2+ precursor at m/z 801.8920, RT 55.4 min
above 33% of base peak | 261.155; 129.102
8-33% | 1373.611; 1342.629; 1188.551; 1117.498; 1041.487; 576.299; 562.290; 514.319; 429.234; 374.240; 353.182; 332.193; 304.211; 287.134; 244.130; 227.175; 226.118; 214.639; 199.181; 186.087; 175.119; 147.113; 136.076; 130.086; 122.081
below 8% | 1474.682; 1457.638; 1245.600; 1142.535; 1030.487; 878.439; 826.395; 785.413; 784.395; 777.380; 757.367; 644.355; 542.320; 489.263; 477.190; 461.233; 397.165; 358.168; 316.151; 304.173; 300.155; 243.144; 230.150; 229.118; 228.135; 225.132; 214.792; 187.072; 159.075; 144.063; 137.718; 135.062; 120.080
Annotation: 147.113 [y1]; 261.155 [y2]; 332.193 [y3]; 461.233 [y4]; 562.290 [y5]; 826.395 [y7]; 1030.487 [y9]; 1117.498 [y10]; 1188.551 [y11]; 1373.611 [y13]; 1474.682 [y14]; 230.150 [b2]; 777.380 [b8]; 878.439 [b9]; 1041.487 [b10]; 1142.535 [b11]; 1342.629 [b13]; 129.102 [y1-H2O]; 130.086 [y1-NH3]; 243.144 [y2-H2O]; 244.130 [y2-NH3]; 1457.638 [y14-NH3]; 287.134 [internal TGQ]; 120.080 [immonium F]; 136.076 [immonium Y]
Possible identities:
  KTGQASGFTYTEANK (99%)
Modified residues: none | Calculated mass: 1601.7686 Da | Intensity explained: 55% | Bond coverage: 12 of 14 | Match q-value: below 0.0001 | Measured neutral mass: 1601.769 Da

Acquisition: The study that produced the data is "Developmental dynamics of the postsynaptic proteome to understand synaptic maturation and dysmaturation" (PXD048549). Species in the dataset: Callithrix jacchus and Mus musculus. Conditions of this sample: health: normal; time: adult; extract: postsynaptic density fraction. Proteins were cut into peptides with trypsin. The instrument was Q Exactive HF-X, and the fragmentation method was HCD.